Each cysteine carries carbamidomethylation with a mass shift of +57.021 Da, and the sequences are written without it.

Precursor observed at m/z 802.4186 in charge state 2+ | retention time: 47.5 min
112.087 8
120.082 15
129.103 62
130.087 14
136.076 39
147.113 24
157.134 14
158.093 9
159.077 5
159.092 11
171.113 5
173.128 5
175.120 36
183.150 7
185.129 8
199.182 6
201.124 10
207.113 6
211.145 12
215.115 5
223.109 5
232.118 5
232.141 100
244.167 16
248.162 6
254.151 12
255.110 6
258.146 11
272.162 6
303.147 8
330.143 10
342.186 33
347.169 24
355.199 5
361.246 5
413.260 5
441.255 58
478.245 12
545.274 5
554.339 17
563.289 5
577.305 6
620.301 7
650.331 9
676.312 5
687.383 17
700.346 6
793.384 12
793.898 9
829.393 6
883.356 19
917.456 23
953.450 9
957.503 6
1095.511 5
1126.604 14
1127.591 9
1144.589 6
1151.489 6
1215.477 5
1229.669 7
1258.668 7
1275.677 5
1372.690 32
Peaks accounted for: 175.12: y1 | 232.14: y2 | 347.17: y3 | 687.38: y6 | 1126.60: y10 | 159.08: b2 | 478.25: b4 | 917.46: b8 | 1144.59: b10 | 1372.69: b12 | 158.09: y1-NH3 | 215.12: y2-NH3 | 330.14: y3-NH3 | 793.90: parent-NH3²⁺ | 112.09: imm(R-NH3) | 136.08: imm(Y)
Candidate peptides:
#1 ASYRPLNDNIIN[Deamidated]GR | 99%
Error: +7.0 ppm
Cleavages seen: 7 of 13
Neutral mass: 1602.823 Da

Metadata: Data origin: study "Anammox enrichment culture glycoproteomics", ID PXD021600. Species in the dataset: Candidatus Kuenenia stuttgartensis and Candidatus Brocadia sapporoensis. Sample details: material: enrichment culture biomass. Protease: trypsin. These are HCD spectra acquired on Q Exactive.